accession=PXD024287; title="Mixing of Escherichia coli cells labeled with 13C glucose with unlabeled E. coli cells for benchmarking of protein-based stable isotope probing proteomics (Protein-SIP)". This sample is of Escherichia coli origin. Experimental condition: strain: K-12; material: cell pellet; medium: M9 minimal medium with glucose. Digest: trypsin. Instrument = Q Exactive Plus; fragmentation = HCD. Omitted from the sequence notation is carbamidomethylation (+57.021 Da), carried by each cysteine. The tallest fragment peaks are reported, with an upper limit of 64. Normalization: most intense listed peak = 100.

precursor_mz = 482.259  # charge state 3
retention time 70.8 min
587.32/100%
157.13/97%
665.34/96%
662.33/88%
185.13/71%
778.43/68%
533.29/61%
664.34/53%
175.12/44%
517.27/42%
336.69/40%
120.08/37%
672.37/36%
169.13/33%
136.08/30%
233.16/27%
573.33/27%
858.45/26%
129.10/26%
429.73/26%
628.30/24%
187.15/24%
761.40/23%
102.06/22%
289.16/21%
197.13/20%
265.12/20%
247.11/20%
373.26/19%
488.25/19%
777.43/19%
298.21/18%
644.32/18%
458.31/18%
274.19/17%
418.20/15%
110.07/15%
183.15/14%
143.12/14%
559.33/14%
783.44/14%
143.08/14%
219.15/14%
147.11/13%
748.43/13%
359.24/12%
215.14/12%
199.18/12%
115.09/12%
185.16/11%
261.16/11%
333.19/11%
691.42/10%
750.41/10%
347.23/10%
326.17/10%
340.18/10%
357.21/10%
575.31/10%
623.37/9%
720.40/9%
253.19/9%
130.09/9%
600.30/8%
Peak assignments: 175.12 y1, 274.19 y2, 373.26 y3, 533.29 y4, 662.33 y5, 761.40 y6, 858.45 y7, 429.73 y7^2+, 357.21 b3, 488.25 b4, 587.32 b5, 783.44 b7, 644.32 y5-H2O, 340.18 b3-NH3, 559.33 a5, 326.17 int PVE, 102.06 imm(E)
Leading candidate: KLDMVPVECVVR (almost certain, 99%)
Bond coverage: 9 of 11
Species: Escherichia coli